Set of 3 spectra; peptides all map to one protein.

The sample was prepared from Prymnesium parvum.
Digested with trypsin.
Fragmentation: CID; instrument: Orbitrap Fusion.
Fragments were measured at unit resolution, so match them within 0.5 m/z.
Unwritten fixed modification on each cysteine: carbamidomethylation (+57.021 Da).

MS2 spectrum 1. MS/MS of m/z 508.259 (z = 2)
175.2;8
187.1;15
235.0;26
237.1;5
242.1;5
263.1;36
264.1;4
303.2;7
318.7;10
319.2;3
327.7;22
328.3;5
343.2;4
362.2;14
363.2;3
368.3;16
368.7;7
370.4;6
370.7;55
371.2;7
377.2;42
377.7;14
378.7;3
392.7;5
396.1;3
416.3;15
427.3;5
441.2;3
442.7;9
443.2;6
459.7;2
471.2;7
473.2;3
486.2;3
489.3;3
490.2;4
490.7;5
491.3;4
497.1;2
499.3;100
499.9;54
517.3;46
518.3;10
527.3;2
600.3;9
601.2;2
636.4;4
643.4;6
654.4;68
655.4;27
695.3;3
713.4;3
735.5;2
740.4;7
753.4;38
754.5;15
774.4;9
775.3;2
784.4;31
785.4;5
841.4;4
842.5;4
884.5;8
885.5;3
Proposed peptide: MMVHTIQR
Assignment confidence: high
Annotated peaks: 175.2: y1, 303.2: y2, 416.3: y3, 517.3: y4, 654.4: y5, 327.7: y5++, 753.4: y6, 377.2: y6++, 884.5: y7, 442.7: y7++, 263.1: b2, 362.2: b3, 600.3: b5, 713.4: b6, 841.4: b7, 636.4: y5-H2O, 318.7: y5-H2O++, 735.5: y6-H2O, 368.3: y6-H2O++, 695.3: b6-H2O, 235.0: a2, 363.2: b3 13C, 518.3: y4 13C, 601.2: b5 13C, 655.4: y5 13C, 754.5: y6 13C, 885.5: y7 13C

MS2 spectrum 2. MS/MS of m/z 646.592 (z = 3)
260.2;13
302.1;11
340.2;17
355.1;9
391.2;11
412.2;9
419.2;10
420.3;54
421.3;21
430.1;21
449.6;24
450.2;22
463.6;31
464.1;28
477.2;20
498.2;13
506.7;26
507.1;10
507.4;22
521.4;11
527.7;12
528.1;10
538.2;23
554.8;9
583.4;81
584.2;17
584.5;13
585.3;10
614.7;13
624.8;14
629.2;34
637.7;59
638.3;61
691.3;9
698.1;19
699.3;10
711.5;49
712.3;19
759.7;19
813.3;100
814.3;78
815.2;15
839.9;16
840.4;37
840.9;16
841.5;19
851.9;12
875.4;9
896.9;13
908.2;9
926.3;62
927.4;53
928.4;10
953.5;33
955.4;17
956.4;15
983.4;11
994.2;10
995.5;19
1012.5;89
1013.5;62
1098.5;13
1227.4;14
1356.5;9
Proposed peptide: TCEFCDIGDEQYCLK
Assignment confidence: high
Annotated peaks: 260.2: y2, 420.3: y3, 583.4: y4, 711.5: y5, 840.4: y6, 955.4: y7, 1012.5: y8, 506.7: y8++, 391.2: b3, 538.2: b4, 698.1: b5, 813.3: b6, 926.3: b7, 463.6: b7++, 983.4: b8, 1098.5: b9, 1227.4: b10, 614.7: b10++, 759.7: b12++, 839.9: b13++, 421.3: y3 13C, 584.2: y4 13C, 699.3: b5 13C, 712.3: y5 13C, 1013.5: y8 13C

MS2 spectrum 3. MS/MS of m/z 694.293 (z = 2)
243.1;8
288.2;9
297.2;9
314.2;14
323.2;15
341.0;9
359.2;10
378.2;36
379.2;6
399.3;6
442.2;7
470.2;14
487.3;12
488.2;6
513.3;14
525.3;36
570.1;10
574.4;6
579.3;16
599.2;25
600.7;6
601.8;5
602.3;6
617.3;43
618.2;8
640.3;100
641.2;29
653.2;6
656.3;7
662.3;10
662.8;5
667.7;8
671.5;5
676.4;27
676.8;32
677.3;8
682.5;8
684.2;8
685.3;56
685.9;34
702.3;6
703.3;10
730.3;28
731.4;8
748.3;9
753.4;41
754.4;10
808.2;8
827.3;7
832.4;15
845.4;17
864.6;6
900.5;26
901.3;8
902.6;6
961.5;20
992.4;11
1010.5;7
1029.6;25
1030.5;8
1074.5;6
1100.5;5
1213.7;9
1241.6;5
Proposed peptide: ETQEM(ox)IDFCAK
Assignment confidence: high
Annotated peaks: 378.2: y3, 525.3: y4, 640.3: y5, 753.4: y6, 900.5: y7, 1029.6: y8, 579.3: y9++, 359.2: b3, 748.3: b6, 1010.5: b8, 470.2: b4-H2O, 617.3: b5-H2O, 730.3: b6-H2O, 845.4: b7-H2O, 992.4: b8-H2O, 685.3: p-H2O++, 379.2: y3 13C, 618.2: b5-H2O 13C, 641.2: y5 13C, 731.4: b6-H2O 13C, 754.4: y6 13C, 901.3: y7 13C, 1030.5: y8 13C

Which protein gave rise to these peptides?
Enoyl reductase (ER) domain-containing protein (AB1Y20_020016, A0AB34JWU6).

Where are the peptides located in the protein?
MMVHTIQR (18-25), TCEFCDIGDEQYCLK (98-112), ETQEMIDFCAK (305-315).

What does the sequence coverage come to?
Coverage by residue: 34 of 357 (10%).